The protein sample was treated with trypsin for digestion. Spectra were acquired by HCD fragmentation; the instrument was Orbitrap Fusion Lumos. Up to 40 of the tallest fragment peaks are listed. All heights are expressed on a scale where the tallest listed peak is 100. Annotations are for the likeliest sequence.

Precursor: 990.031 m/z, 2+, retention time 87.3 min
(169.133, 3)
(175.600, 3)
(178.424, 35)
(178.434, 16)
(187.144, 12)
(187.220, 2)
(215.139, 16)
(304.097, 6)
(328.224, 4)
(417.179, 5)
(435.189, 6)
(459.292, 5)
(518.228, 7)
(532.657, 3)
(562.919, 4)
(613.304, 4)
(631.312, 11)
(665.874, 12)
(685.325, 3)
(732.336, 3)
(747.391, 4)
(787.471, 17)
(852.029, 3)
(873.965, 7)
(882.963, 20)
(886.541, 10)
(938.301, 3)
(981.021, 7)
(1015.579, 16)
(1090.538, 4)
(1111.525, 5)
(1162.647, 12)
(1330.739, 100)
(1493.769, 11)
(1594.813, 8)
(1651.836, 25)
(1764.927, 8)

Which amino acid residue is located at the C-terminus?
K (lysine).

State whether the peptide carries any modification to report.
Yes, modified as follows: dioxidation on M6.

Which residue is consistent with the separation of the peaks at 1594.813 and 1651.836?
For a gap of 57.023, the match is glycine (G), with residue mass 57.021.

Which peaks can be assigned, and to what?
| m/z | ion |
|---|---|
| 459.292 | y4 |
| 787.471 | y7 |
| 886.541 | y8 |
| 1015.579 | y9 |
| 1162.647 | y10 |
| 1330.739 | y12 |
| 665.874 | y12++ |
| 1493.769 | y13 |
| 747.391 | y13++ |
| 1594.813 | y14 |
| 1651.836 | y15 |
| 1764.927 | y16 |
| 882.963 | y16++ |
| 215.139 | b2 |
| 328.224 | b3 |
| 873.965 | y16-H2O++ |
| 631.312 | b6-H2O |
| 187.144 | a2 |
| 981.021 | precursor-H2O++ |
| 435.189 | int(LGTM(diox)) |

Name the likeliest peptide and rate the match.
1. TILGTM(diox)PAFEVSLQALQK | 90%

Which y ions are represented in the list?
y4, y7, y8, y9, y10, y12, y13, y14, y15 and y16.